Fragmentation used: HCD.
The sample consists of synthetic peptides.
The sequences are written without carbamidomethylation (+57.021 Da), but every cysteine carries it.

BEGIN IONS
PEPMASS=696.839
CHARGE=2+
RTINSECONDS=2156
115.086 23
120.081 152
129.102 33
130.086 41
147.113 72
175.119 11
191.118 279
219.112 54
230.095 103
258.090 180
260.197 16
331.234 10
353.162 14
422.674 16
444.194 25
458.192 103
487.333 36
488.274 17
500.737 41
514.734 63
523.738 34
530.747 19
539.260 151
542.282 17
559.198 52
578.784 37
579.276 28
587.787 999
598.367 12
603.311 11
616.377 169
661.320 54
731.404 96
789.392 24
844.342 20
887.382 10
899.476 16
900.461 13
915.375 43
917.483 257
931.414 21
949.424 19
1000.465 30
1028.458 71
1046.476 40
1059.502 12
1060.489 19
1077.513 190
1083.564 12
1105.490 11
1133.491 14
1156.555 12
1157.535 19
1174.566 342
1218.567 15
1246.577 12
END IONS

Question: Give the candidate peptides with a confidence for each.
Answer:
- AFPCWDERAIK | 99%

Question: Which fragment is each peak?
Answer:
immonium F: 120.08
y1-H2O: 129.10
y1-NH3: 130.09
y1: 147.11
a2: 191.12
b2: 219.11
internal PC-CO: 230.10
internal PC: 258.09
y2: 260.20
y3: 331.23
y4: 487.33
y8-NH3++: 530.75
y8++: 539.26
internal PCWD: 559.20
y9-H2O++: 578.78
y9-NH3++: 579.28
y9++: 587.79
y5-H2O: 598.37
y5: 616.38
y10++: 661.32
y6: 731.40
internal PCWDER: 844.34
y7-H2O: 899.48
y7-NH3: 900.46
y7: 917.48
y8-H2O: 1059.50
y8-NH3: 1060.49
y8: 1077.51
a9: 1105.49
b9: 1133.49
y9-H2O: 1156.56
y9-NH3: 1157.54
y9: 1174.57
a10: 1218.57
b10: 1246.58

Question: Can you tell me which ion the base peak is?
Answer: Peak m/z 587.787 -> y9++: the last 9 residues (PCWDERAIK), charge 2+.

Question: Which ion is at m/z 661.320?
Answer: Ion y10++ is the peak at m/z 661.320: the last 10 residues (FPCWDERAIK), charge 2+.

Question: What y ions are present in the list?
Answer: y1, y2, y3, y4, y5, y6, y7, y8, y9 and y10.